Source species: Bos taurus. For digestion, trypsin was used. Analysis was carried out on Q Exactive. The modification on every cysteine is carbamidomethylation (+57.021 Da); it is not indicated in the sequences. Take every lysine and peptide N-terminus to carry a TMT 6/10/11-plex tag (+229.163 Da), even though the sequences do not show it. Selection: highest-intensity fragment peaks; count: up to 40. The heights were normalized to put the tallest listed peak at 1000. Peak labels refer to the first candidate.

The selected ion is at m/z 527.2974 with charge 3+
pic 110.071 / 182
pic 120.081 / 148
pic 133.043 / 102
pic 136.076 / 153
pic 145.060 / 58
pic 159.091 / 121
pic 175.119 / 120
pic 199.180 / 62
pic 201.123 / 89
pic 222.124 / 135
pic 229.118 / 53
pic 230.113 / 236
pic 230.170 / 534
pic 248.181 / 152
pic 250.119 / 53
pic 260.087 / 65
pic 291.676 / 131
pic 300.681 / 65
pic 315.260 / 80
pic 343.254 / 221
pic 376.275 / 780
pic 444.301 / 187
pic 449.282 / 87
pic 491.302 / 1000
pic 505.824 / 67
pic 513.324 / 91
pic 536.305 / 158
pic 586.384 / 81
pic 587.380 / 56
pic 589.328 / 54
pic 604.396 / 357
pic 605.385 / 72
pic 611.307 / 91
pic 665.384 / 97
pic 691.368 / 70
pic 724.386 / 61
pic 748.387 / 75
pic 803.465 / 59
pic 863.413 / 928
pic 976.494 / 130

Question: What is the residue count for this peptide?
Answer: Number of residues: 10.

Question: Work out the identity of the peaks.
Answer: 133.043 [imm. C(cam)] | 145.060 [int. SG] | 201.123 [int. DL-CO] | 229.118 [int. DL] | 230.170 [cleaved tag] | 260.087 [int. SGD] | 315.260 [a1] | 343.254 [b1] | 376.275 [y1] | 444.301 [b2] | 491.302 [y2] | 691.368 [b4] | 748.387 [b5] | 863.413 [b6] | 976.494 [b7]

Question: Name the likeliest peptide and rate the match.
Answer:
#1 ITCSGDLLDK (confidence 99%)

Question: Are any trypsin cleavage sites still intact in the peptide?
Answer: No, none.

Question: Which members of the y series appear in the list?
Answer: y1 and y2.